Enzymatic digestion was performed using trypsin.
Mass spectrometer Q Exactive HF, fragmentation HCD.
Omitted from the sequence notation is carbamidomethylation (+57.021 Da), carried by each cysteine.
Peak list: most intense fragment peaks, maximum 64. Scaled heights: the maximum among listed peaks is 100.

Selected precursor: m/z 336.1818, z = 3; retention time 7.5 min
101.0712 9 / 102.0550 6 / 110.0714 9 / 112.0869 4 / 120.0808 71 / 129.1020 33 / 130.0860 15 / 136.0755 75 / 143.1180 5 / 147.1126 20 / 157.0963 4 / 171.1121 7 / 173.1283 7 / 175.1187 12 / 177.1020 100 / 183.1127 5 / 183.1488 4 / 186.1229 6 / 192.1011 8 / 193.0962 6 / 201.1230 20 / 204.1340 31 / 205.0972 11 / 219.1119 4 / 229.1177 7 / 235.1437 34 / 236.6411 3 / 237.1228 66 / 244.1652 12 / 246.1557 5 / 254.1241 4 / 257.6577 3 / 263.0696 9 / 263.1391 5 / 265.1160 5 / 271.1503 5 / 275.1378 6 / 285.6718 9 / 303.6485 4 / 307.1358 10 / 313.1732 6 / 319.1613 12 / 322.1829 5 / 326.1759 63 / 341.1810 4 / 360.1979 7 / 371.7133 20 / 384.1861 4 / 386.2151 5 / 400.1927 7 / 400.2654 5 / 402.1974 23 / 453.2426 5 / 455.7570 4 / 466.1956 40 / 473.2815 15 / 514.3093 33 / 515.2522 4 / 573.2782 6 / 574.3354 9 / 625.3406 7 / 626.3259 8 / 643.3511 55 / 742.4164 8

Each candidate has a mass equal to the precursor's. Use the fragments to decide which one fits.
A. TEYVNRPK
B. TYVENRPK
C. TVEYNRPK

B
How many b and y ions match? 6 for A, 11 for B and 7 for C.

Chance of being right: 99%
Labelled peaks: imm Y = 136.0755 | a2 = 237.1228 | y5 = 643.3511 | y4 = 514.3093 | y1-H2O = 129.1020 | y1 = 147.1126 | y6++ = 371.7133 | y1-NH3 = 130.0860 | y2 = 244.1652 | y5-NH3 = 626.3259 | y6 = 742.4164 | y5-H2O = 625.3406 | internal ENR = 400.1927 | y5-H2O++ = 313.1732 | imm E = 102.0550 | y5++ = 322.1829 | b2 = 265.1160 | y7++ = 453.2426 | y3 = 400.2654 | imm R-NH3 = 112.0869 | y4++ = 257.6577